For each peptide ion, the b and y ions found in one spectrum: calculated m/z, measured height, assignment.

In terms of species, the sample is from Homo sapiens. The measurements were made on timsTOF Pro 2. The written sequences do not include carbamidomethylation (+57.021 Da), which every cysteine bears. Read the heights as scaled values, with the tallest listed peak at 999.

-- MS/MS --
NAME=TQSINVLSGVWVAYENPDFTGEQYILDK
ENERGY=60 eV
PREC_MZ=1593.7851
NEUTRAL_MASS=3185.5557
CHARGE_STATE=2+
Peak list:
544.273, Intensität 612 [b5] | 643.341, Intensität 479 [b6] | 756.425, Intensität 999 [b7] | 965.494, Intensität 948 [y8] | 999.547, Intensität 224 [b10] |
1284.695, Intensität 826 [b12] | 1539.733, Intensität 92 [y13]

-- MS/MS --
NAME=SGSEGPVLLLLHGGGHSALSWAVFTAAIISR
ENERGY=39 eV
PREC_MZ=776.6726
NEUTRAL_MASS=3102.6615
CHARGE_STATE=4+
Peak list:
418.157, Intensität 615 [b5] | 488.319, Intensität 528 [y4] | 515.210, Intensität 268 [b6] | 559.356, Intensität 528 [y5] | 630.393, Intensität 644 [y6] |
731.441, Intensität 999 [y7] | 840.446, Intensität 579 [b9] | 878.509, Intensität 644 [y8] | 891.979, Intensität 746 [b19^2] | 935.495, Intensität 65 [b20^2] |
977.578, Intensität 311 [y9] | 1019.534, Intensität 622 [y20^2] | 1048.615, Intensität 514 [y10] | 1064.053, Intensität 601 [b22^2] | 1113.587, Intensität 456 [b23^2] |
1132.619, Intensität 297 [y22^2] | 1203.673, Intensität 384 [b12] | 1234.694, Intensität 87 [y11] | 1321.726, Intensität 224 [y12] | 1436.795, Intensität 391 [y28^2] |
1465.282, Intensität 65 [b30^2]

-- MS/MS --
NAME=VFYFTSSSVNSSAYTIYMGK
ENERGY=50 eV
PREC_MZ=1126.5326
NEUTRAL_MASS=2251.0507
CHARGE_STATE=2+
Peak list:
335.175, Intensität 686 [y3] | 410.207, Intensität 393 [b3] | 498.238, Intensität 420 [y4] | 611.322, Intensität 626 [y5] | 658.324, Intensität 286 [b5] |
712.370, Intensität 300 [y6] | 745.356, Intensität 320 [b6] | 832.388, Intensität 719 [b7] | 875.433, Intensität 546 [y7] | 919.420, Intensität 213 [b8] |
946.470, Intensität 573 [y8] | 1033.502, Intensität 433 [y9] | 1120.534, Intensität 999 [y10] | 1219.563, Intensität 340 [b11] | 1234.577, Intensität 60 [y11] |
1420.678, Intensität 353 [y13] | 1594.742, Intensität 273 [y15]

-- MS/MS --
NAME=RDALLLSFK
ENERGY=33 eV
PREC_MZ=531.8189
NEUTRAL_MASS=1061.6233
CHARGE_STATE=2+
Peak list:
294.181, Intensität 999 [y2] | 381.213, Intensität 346 [y3] | 456.257, Intensität 801 [b4] | 569.341, Intensität 554 [b5] | 682.425, Intensität 633 [b6] |
769.457, Intensität 920 [b7] | 906.529, Intensität 653 [y8] | 916.525, Intensität 406 [b8]

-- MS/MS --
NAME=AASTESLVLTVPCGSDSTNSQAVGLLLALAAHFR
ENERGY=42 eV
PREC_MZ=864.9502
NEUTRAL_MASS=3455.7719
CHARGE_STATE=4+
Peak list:
357.706, Intensität 558 [y6^2] | 393.224, Intensität 666 [y7^2] | 460.204, Intensität 688 [b5] | 530.283, Intensität 565 [y4] | 562.851, Intensität 666 [y10^2] |
601.320, Intensität 601 [y5] | 660.320, Intensität 362 [b7] | 714.405, Intensität 572 [y6] | 740.443, Intensität 536 [y14^2] | 759.388, Intensität 680 [b8] |
785.442, Intensität 536 [y7] | 872.472, Intensität 492 [b9] | 898.526, Intensität 999 [y8] | 973.520, Intensität 579 [b10] | 1011.610, Intensität 369 [y9] |
1036.050, Intensität 470 [y20^2] | 1144.576, Intensität 319 [y22^2] | 1181.715, Intensität 297 [y11] | 1193.103, Intensität 919 [y23^2] | 1351.821, Intensität 601 [y13] |
1455.779, Intensität 319 [y28^2] | 1479.879, Intensität 376 [y14] | 1568.303, Intensität 65 [b32^2]

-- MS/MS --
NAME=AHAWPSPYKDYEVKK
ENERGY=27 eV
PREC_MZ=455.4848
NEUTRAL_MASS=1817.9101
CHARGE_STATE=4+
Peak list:
275.208, Intensität 500 [y2] | 280.140, Intensität 655 [b3] | 455.256, Intensität 797 [y7^2] | 466.220, Intensität 797 [b4] | 503.319, Intensität 419 [y4] |
536.787, Intensität 770 [y8^2] | 563.273, Intensität 554 [b5] | 585.314, Intensität 999 [y9^2] | 650.305, Intensität 493 [b6] | 666.382, Intensität 601 [y5] |
781.409, Intensität 709 [y6] | 909.504, Intensität 250 [y7] | 1072.567, Intensität 270 [y8]